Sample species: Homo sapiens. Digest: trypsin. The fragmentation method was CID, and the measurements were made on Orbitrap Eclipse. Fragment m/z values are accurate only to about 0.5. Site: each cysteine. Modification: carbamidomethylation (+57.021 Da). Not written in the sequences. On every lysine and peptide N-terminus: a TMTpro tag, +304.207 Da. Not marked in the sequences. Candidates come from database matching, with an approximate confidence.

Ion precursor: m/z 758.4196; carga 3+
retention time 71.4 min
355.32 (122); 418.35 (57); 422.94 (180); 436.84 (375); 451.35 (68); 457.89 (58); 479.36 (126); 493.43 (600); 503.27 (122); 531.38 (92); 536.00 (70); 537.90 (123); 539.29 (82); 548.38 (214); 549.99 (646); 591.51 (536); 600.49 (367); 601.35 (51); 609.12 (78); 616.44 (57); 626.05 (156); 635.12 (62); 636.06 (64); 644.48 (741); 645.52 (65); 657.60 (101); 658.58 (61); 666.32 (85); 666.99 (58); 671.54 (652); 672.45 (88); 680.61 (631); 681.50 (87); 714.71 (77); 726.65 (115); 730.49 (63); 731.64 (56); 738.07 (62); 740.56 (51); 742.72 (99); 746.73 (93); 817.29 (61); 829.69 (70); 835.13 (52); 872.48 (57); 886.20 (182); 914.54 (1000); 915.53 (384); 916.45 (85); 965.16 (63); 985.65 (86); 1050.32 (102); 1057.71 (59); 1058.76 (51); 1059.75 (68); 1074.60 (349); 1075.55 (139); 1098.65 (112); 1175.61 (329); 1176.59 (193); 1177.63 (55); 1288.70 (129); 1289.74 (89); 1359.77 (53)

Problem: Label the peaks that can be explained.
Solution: y5 503.27; y6 616.44; y7 730.49; y9^2 457.89; y10 1074.60; y10^2 537.90; y11 1175.61; y12 1288.70; b2 539.29; b4^2 355.32; b5 872.48; b5^2 436.84; b6 985.65; b6^2 493.43; b7 1098.65; b7^2 549.99; b8^2 600.49; b9 1359.77; b9^2 680.61; b12^2 829.69; b13^2 886.20; b15^2 965.16; b17^2 1050.32; b9-H2O^2 671.54; y9 or b14^2 914.54; y10 13C 1075.55; y11 13C 1176.59; y12 13C 1289.74

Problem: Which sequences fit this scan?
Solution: PHLGYILTCPSNLGTGLR
ID confidence: 0.99

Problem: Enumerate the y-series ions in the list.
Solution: y5, y6, y7, y9, y10, y11 and y12.

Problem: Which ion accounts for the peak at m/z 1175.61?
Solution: m/z 1175.61 is labelled y11, which refers to the last 11 residues (TCPSNLGTGLR), charge 1+.

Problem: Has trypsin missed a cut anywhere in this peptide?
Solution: There are none.

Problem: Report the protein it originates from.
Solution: Creatine kinase B-type (CKB, P12277), residues 275 to 292.